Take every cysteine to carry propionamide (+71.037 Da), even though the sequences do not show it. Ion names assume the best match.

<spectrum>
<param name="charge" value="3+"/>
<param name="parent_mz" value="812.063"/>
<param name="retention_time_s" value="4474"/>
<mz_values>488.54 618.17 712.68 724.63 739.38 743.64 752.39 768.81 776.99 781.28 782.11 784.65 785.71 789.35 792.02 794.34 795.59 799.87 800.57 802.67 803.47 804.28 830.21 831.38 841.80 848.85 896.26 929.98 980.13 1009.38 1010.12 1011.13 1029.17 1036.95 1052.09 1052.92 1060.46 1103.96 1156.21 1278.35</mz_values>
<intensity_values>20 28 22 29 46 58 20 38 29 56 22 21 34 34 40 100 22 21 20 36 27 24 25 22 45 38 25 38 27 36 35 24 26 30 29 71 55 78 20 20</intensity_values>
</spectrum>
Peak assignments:
- 752.39: y6
- 618.17: y10++
- 724.63: y12++ +PD
- 896.26: y15++ +EVD
- 1010.12: y17++ +LD
- 1060.46: y18++ +T
- 1103.96: y19++ +S
- 785.71: b14++
- 841.80: b15++ +I
- 1036.95: b18++ +FDQ
- 712.68: b13-H2O++ or b13-NH3++
Peptide matches:
1) INSTLDEVDPDNKQIFDQNTK, 99%
Monoisotopic mass: 2433.1660 Da
Matched intensity: 29%
Bond coverage: 9 of 20
Protein match: Zinc ABC transporter substrate-binding protein (CPZ25_015310, A0A4P9CAK8)
Organism: Eubacterium maltosivorans
Order not fixed by the main ion series: I1-N2, L5-D6, E7-D9, P10-D11, N12-Q14, F16-Q18, N19-K21

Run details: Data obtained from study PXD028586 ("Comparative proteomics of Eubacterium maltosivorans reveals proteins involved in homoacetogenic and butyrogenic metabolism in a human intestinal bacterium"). The origin of the sample is Eubacterium maltosivorans. Conditions of this sample: material: cells; time: late exponential phase. Digest: trypsin. These are CID spectra acquired on LTQ Orbitrap. Fragment m/z values are accurate only to about 0.5.